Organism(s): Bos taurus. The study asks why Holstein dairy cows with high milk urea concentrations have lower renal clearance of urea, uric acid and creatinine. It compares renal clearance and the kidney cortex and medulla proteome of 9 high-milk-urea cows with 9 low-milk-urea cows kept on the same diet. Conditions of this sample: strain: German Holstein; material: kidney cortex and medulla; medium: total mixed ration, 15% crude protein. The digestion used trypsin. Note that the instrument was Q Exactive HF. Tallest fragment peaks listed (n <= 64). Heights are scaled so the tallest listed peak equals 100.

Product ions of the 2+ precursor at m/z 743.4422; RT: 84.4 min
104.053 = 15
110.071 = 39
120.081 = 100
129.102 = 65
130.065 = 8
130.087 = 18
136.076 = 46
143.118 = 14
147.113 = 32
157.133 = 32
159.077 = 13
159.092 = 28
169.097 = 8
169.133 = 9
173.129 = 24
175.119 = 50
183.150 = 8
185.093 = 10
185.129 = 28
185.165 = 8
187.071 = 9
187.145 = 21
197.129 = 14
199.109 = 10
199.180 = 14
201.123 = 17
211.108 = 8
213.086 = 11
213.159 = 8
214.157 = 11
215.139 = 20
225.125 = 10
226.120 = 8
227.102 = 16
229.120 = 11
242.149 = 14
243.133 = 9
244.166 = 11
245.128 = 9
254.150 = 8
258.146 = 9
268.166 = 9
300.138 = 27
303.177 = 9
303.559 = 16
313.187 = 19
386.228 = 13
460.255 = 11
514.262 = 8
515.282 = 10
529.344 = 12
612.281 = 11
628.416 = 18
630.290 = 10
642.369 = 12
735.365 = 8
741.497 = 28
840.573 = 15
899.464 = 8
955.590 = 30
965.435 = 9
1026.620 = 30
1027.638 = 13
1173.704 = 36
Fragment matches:
175.12	y1 +R
303.18	y3 +GA
529.34	y5 +LL
628.42	y6 +V
741.50	y7 +I
840.57	y8 +V
955.59	y9 +D
1026.62	y10 +A
1173.70	y11 +F
185.13	b2 +AL
313.19	b3 +Q
460.26	b4 +F
642.37	y12-H2O²⁺
514.26	b5-NH3
157.13	a2
242.15	internal LGA
120.08	immonium F
ID: ALQFADVIVLLGAR - 0.99
Modifications: none
Theoretical neutral mass: 1484.8715 Da
Mass error: -1.1 ppm
Matched intensity: 39%
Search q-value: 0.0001
Measured neutral mass: 1484.870 Da